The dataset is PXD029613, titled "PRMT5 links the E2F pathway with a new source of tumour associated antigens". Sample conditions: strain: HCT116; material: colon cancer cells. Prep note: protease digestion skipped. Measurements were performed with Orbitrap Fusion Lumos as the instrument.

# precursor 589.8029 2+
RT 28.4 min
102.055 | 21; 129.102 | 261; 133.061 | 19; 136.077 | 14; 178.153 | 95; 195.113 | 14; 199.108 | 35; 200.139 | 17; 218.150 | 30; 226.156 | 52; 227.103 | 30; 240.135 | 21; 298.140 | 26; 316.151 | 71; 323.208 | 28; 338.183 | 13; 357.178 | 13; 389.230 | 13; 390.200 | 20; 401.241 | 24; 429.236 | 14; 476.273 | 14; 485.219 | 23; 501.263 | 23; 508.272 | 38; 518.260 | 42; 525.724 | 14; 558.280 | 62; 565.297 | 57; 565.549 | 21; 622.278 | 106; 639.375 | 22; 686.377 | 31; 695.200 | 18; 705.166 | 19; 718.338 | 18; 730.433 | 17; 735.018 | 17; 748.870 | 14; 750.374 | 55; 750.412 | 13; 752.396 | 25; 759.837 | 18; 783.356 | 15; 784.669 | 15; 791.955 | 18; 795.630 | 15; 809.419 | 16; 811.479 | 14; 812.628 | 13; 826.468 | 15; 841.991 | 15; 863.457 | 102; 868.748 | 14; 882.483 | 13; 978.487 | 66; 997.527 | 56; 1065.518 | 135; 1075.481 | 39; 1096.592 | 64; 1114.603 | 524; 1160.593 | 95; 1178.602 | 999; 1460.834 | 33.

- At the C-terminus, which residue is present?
  Tyrosine, Y.

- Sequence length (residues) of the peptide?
  9 residues long.

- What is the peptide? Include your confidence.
  1. LSDLKHM(ox)RY (confident, 99%)

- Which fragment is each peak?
  - 136.08: immonium Y
- 298.14: b3-H2O
- 316.15: b3
- 338.18: y2
- 401.24: a4
- 429.24: b4
- 485.22: y3
- 558.28: y4-CH4SO
- 622.28: y4
- 686.38: y5-CH4SO
- 750.37: y5
- 863.46: y6
- 978.49: y7
- 997.53: b8
- 1065.52: y8
- 1178.60: prec